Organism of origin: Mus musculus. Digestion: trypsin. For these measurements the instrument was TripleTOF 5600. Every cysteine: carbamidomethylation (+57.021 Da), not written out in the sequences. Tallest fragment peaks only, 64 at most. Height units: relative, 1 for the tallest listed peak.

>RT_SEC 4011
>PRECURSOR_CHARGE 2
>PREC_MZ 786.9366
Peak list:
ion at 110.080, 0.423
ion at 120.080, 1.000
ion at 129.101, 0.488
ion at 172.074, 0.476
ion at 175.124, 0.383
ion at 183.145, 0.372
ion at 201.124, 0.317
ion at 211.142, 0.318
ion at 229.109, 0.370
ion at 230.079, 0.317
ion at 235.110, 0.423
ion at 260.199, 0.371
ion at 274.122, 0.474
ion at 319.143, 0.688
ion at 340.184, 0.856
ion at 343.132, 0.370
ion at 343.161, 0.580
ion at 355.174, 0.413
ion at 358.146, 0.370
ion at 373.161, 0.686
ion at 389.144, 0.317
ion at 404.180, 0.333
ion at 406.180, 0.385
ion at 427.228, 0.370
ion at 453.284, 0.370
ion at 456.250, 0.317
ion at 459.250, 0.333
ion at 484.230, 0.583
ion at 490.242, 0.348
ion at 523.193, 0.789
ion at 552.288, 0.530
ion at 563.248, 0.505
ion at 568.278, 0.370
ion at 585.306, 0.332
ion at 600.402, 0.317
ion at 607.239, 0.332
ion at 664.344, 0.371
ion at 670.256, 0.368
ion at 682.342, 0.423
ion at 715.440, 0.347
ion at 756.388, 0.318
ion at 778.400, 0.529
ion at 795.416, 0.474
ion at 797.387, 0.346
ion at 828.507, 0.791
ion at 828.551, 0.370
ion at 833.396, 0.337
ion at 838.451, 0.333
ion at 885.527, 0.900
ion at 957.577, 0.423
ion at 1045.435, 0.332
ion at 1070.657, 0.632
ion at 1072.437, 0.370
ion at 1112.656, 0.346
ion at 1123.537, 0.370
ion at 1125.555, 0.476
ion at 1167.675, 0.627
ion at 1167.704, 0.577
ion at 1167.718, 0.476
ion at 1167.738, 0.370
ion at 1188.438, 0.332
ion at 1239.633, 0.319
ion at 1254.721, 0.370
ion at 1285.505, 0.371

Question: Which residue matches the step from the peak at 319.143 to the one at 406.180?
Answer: The peaks are 87.037 apart, matching serine (S) with residue mass 87.032.

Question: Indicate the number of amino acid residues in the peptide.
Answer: The peptide has 14 residues.

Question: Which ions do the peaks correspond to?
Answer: 260.199 (y2) | 600.402 (y5) | 715.440 (y6) | 828.507 (y7) | 957.577 (y8) | 1070.657 (y9) | 1167.704 (y10) | 1254.721 (y11) | 172.074 (b2) | 319.143 (b3) | 406.180 (b4) | 389.144 (b4-NH3) | 456.250 (internal-LDNL) | 120.080 (imm F)

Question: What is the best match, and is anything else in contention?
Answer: GNFSPIELDNLLLK (almost certain)